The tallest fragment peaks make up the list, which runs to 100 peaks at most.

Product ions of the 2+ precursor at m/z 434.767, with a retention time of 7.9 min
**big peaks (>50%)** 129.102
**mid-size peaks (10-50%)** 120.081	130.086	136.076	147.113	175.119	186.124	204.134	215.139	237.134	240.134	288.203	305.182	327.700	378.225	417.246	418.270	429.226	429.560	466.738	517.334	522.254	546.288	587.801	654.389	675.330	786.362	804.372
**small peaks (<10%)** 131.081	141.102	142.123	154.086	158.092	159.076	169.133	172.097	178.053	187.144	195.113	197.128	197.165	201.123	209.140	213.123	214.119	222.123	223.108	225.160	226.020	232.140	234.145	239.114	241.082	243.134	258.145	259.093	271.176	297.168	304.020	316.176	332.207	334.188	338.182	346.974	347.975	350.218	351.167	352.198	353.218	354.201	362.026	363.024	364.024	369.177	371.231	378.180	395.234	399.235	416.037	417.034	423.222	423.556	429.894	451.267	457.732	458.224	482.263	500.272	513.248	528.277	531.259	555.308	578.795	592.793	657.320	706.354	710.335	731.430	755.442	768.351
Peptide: LTHVLTGK
Confidence in the match: secure
PTMs: none
Theoretical neutral mass: 867.5178 Da
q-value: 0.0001
Source protein: Stromal cell-derived factor 2-like protein 1 (SDF2L1, Q9HCN8)
Protein's organism: Homo sapiens
Order not fixed by the main ion series: none
Interpreted peaks: 129.102 y1-H2O, 327.700 y6^2, 215.139 b2, 517.334 y5, 147.113 y1, 130.086 y1-NH3, 654.389 y6, 378.225 y7^2, 186.124 y2-H2O, 305.182 y3, 418.270 y4, 204.134 y2, 187.144 a2, 352.198 b3, 197.128 b2-H2O, 371.231 internal VLTG, 451.267 b4, 755.442 y7, 201.123 y4-NH3^2, 334.188 b3-H2O, 338.182 internal THV, 350.218 internal HVL

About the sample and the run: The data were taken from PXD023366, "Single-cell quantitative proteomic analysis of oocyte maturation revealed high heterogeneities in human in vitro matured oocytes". This sample is of Homo sapiens origin. Proteolytic enzyme: trypsin. Run on Q Exactive HF, fragmented with HCD.